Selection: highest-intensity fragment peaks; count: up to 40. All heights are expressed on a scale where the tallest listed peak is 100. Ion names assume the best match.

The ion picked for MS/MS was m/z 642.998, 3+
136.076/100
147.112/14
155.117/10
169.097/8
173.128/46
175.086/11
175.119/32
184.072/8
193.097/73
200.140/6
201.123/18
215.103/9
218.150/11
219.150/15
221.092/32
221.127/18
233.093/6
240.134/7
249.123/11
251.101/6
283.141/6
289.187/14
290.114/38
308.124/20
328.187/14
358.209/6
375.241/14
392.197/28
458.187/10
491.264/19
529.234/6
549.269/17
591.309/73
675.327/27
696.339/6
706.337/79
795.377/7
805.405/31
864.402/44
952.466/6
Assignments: 175.119 is y(1) | 591.309 is y(5) | 706.337 is y(6) | 805.405 is y(7) | 952.466 is y(8) | 215.103 is b(2) | 328.187 is b(3) | 358.209 is y(3)-NH3 | 549.269 is y(9)-H2O 2+ | 173.128 is internal TV-CO | 201.123 is internal TV | 136.076 is imm Y
Call: VDIVKGEAYFVDSETVR - 99%
Mods: none
Share of listed intensity explained: 48%
Bond coverage: 7 of 16
Protein match: Dihydrolipoyl dehydrogenase (lpdA, A0A0B6AH20)
Residues: 112-128
Precursor neutral mass: 1925.972 Da
Order not shown by the fragments: V1-D2, V4-Y9, S13-V16

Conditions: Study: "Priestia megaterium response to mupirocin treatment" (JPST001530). The specimen is from Priestia megaterium NBRC 15308 = ATCC 14581. Conditions of this sample: strain: NBRC 15308 (ATCC 14581). The protein sample was treated with trypsin for digestion. Instrument = Q Exactive.